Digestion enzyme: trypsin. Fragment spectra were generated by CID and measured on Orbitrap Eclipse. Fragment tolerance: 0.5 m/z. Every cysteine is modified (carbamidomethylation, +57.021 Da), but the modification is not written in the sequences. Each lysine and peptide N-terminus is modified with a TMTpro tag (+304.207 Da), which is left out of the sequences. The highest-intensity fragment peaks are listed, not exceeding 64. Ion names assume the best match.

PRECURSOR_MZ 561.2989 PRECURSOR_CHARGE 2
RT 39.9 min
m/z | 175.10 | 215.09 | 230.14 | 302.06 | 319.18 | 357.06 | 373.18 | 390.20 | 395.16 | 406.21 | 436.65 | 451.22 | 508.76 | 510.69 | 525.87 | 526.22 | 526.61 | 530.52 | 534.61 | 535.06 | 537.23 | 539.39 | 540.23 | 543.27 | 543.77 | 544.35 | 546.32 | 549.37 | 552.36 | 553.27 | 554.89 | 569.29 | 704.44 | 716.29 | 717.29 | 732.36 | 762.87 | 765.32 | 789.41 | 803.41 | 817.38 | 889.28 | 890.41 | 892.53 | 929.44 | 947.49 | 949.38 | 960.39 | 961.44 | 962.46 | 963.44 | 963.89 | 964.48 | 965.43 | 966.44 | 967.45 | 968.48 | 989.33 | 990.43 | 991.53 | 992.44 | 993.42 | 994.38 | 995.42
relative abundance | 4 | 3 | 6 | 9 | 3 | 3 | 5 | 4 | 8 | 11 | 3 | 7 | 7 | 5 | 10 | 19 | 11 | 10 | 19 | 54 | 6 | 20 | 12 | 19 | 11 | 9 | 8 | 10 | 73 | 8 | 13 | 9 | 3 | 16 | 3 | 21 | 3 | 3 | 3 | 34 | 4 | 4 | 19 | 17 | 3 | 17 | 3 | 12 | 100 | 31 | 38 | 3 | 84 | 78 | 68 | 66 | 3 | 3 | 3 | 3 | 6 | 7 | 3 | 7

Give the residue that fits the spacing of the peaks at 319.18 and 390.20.
Observed difference: 71.02. Matching residue: alanine (A). Residue mass: 71.04.

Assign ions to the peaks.
y1+: 175.10
y3+: 319.18
y4+: 390.20
y6+: 716.29
b1+: 406.21
b2+: 569.29
b3+: 732.36
b4+: 803.41
b5+: 890.41
b6+: 947.49
y2-NH3+: 215.09
y3-NH3+: 302.06
y4-NH3+: 373.18
b6-H2O+: 929.44
a3+: 704.44
prec-H2O++: 552.36
y6+ M+1: 717.29

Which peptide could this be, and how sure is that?
TYYASGR
How sure: 99%

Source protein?
Transcriptional regulator, GntR family (KY5_5188, A0A291QFB4), residues 222 to 228; number of other genes with the same peptide: 1.

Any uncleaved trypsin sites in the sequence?
Zero missed sites.